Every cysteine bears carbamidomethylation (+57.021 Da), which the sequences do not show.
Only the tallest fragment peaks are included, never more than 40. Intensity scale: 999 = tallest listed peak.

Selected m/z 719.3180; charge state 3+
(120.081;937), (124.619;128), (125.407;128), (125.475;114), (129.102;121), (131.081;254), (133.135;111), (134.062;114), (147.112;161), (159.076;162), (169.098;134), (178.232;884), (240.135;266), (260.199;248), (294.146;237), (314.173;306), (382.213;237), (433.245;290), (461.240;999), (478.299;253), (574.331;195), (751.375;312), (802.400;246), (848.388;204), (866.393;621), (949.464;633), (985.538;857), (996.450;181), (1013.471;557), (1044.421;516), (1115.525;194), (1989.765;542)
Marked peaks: imm F = 120.081; y1-H2O = 129.102; a2 = 131.081; y1 = 147.112; b2 = 159.076; y2 = 294.146; y6 = 751.375; y7-CH4SO = 802.400; y7-H2O = 848.388; y7 = 866.393; y8-CH4SO = 949.464; y8-NH3 = 996.450; y8 = 1013.471; b11 = 1044.421
Sequences that fit:
- GTGANCHTTSGVFDTQDLM[+15.9949]K	90%
Precursor mass error: +0.5 ppm; Share of listed intensity explained: 46%; Source protein: Hemolin (LOC113507179, A0A7E5WY89); Location: 212-231; Organism: Trichoplusia ni

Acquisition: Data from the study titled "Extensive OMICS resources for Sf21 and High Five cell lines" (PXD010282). Species in the dataset: Spodoptera frugiperda and Trichoplusia ni. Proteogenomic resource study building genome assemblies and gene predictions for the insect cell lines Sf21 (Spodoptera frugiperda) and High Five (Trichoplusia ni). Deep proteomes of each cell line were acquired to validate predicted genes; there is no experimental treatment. Conditions of this sample: strain: High Five; material: cells; extract: tryptic peptides, high pH reversed-phase prefractionated; method: MaxQuant Andromeda peak list, HCD FTMS. Proteins were proteolysed with trypsin. Charge deconvolution was applied to those fragments whose charge was readable.